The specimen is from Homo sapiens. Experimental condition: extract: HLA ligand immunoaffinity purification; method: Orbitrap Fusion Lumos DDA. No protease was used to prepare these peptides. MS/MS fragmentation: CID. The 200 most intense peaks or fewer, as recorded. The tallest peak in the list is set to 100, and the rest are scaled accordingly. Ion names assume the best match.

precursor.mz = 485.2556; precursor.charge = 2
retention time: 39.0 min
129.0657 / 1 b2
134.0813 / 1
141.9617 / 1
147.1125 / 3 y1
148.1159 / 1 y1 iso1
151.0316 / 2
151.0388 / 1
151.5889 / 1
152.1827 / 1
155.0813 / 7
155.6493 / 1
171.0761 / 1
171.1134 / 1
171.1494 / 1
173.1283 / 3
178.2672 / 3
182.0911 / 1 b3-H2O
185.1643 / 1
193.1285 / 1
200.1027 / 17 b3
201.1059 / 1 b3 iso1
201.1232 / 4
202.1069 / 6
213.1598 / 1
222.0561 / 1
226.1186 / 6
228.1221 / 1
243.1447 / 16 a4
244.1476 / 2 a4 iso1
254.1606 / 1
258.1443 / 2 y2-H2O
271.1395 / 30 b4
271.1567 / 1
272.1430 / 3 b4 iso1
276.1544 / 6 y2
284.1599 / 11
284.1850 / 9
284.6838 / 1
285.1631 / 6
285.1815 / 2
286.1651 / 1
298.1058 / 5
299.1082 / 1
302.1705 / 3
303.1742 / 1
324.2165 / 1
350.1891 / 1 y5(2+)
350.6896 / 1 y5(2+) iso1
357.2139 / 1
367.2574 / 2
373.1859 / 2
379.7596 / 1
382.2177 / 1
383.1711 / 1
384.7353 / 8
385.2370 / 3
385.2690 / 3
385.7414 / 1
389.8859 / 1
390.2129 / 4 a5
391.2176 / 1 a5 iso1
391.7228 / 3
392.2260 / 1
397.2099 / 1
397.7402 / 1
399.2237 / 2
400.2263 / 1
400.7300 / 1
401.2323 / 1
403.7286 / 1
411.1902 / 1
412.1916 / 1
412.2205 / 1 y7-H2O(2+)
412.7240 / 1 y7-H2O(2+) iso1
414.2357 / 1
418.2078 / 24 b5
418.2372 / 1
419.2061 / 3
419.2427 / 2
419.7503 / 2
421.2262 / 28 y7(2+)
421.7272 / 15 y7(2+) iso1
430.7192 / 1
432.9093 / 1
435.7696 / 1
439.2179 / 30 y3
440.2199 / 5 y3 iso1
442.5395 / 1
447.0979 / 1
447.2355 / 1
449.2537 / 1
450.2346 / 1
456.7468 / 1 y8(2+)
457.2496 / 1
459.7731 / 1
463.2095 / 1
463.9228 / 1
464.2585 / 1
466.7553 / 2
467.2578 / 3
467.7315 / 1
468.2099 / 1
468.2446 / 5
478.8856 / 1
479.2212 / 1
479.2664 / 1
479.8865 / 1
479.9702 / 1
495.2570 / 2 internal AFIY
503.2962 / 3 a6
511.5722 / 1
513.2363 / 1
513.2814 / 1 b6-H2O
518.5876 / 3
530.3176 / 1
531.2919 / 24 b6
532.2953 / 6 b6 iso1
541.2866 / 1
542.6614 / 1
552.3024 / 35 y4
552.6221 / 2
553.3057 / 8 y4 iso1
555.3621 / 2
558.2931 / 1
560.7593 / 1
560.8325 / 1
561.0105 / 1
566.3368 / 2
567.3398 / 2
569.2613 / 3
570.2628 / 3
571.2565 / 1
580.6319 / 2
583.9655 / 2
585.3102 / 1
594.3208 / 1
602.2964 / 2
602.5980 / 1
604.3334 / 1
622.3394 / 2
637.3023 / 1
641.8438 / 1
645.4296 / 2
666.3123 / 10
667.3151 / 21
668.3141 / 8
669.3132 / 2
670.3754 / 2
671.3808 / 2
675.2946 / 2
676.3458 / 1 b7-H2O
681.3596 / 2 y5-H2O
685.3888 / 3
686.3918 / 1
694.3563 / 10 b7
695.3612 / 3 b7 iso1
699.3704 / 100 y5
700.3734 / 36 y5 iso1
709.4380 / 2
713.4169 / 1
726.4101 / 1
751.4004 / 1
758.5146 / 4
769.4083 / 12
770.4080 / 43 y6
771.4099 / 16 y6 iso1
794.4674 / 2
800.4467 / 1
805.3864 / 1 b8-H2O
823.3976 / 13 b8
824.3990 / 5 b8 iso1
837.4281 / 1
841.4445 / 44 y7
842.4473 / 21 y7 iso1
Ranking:
1. GAAAFIYEK: 0.99
Modified residues: none
Elemental formula: C46H68N10O13
Calculated monoisotopic mass: 968.4967 Da
Error: -0.1 ppm
Share of listed intensity explained: 69%
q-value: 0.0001
Protein's organism: Homo sapiens
Measured neutral mass: 968.497 Da